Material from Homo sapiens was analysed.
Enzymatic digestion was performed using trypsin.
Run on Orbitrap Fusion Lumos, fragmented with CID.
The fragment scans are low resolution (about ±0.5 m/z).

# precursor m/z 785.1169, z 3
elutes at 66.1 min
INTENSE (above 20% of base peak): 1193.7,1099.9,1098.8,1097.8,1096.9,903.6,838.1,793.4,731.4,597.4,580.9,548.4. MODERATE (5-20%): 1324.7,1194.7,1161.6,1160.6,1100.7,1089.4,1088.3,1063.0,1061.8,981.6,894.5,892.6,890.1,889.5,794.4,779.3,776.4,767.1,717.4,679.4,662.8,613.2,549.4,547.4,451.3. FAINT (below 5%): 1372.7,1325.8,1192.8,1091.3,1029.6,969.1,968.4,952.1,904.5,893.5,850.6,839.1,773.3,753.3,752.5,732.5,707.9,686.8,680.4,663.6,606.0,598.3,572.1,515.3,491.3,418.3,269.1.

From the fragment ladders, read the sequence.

Charge 3+ and m/z 785.1169 put the neutral mass of the precursor at 2352.329 Da.

The y-ion series, read from the C-terminus, with a start of 19.018 (water plus a proton):
y1 451.3: +432.3 = K(+304.21)
y2 548.4: +97.1 = P
y3 679.4: +131.0 = M
y4 793.4: +114.0 = N
y5 892.6: +99.2 = V
y6 1029.6: +137.0 = H
y7 1160.6: +131.0 = M
y9 1372.7: +212.1 = a gap, perhaps D + P, or L/I + V
From the last y ion to the whole peptide (MH+): 980.6 = a gap, not read here

We read the b series from the N-terminus, starting from a proton (1.007):
b1 418.3: +417.3 = L/I with the terminal +304.21
b2 850.6: +432.3 = K(+304.21)
b3 981.6: +131.0 = M
b5 1193.7: +212.1 = a gap, perhaps D + P, or L/I + V
b6 1324.7: +131.0 = M

Result: (tmtpro)-LK(tmtpro)M<212.1>MHVNMPK(tmtpro), incomplete where a mass is shown. Each L may be isoleucine.

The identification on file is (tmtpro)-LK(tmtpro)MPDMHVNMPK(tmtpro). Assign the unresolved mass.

212.1 = PD (calculated 212.080)
Calculated mass 2352.330 Da; observed 2352.329 Da.

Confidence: confident, 99%
Assigned peaks: b1 (418.3), y1 (451.3), y6²⁺ (515.3), y2 (548.4), y2 isotope (549.4), y7²⁺ (580.9), b5²⁺ (597.4), b6²⁺ (662.8), y3 (679.4), y3 isotope (680.4), y9²⁺ (686.8), b7²⁺ (731.4), y10²⁺ (752.5), y4-NH3 (776.4), parent-H2O³⁺ (779.3), y4 (793.4), y4 isotope (794.4), b9²⁺ (838.1), b2 (850.6), y5 (892.6), y5 isotope (893.5), b10-H2O²⁺ (894.5), b10²⁺ (903.6), b11²⁺ (952.1), b3 (981.6), y6 (1029.6), y7 (1160.6), y7 isotope (1161.6), b5 (1193.7), b5 isotope (1194.7), b6 (1324.7), b6 isotope (1325.8), y9 (1372.7)